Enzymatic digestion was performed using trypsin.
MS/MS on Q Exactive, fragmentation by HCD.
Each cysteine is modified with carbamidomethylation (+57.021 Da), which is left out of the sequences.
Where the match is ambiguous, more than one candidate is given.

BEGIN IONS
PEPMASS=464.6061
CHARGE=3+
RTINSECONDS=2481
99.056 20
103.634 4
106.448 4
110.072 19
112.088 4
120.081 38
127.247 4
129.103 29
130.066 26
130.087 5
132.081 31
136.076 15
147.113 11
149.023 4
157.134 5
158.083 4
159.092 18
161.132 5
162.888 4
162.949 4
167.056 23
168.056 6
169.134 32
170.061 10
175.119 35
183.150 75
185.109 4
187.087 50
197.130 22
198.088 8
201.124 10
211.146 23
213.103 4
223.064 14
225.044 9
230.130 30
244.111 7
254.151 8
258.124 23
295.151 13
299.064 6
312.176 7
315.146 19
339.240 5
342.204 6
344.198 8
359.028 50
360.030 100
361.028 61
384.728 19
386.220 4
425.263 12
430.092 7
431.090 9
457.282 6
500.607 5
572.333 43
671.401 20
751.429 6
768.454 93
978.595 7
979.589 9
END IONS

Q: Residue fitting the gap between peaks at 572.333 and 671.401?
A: The spacing comes out at 99.068. That corresponds to valine (V), residue mass 99.068.

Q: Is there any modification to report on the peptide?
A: No modifications to list.

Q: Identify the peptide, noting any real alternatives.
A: {"AWGVPIPVFLHR": "99%"}

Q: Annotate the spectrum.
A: 110.072 (Imm-H) | 112.088 (Imm-R-NH3) | 120.081 (Imm-F) | 159.092 (Imm-W) | 175.119 (y1) | 230.130 (a2) | 254.151 (internal-GVP) | 258.124 (b2) | 295.151 (y2-NH3) | 312.176 (y2) | 315.146 (b3) | 344.198 (internal-PVF) | 384.728 (y6 2+) | 425.263 (y3) | 457.282 (internal-IPVF) | 572.333 (y4) | 671.401 (y5) | 751.429 (y6-NH3) | 768.454 (y6) | 978.595 (y8)

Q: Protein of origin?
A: Isoleucine--tRNA ligase, mitochondrial (IARS2, H0VML7, Cavia porcellus), residues 527 to 538.

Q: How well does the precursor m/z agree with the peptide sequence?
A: Compared with the calculated m/z (464.6031), the error amounts to +6.5 ppm.

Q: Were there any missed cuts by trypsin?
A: No.

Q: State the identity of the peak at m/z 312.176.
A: The peak at m/z 312.176 belongs to y2, i.e. the last 2 residues (HR), charge 1+.